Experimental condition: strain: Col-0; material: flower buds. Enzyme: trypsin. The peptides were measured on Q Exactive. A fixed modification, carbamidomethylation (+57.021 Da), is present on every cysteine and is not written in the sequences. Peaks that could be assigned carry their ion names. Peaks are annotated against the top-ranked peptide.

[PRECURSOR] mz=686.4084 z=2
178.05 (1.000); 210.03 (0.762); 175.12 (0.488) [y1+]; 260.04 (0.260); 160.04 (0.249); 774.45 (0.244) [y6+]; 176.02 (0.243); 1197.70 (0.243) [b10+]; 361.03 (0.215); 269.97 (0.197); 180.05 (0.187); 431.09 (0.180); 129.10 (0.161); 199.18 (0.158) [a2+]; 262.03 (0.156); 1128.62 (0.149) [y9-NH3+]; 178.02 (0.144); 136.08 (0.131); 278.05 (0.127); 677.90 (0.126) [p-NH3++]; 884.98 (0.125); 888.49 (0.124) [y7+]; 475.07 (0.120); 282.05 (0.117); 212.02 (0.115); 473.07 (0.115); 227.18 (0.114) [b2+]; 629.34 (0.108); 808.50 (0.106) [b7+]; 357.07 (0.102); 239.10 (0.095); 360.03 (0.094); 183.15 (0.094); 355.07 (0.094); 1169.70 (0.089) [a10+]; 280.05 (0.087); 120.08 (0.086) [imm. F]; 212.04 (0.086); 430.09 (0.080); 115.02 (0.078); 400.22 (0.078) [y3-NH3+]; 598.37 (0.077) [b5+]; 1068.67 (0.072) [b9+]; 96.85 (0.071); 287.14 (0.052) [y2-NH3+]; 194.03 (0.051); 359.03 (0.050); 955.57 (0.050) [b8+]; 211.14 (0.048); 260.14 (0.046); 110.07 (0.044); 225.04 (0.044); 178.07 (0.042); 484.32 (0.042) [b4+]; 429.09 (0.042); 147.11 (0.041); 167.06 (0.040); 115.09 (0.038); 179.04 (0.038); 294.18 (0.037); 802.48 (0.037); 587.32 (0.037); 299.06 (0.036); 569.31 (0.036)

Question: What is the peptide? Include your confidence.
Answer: LITRNPIFLER (almost certain)

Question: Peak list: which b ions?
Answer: b2, b4, b5, b7, b8, b9 and b10.

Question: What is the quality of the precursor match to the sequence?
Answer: The m/z should be 686.4090 in theory, so the error is -0.9 ppm.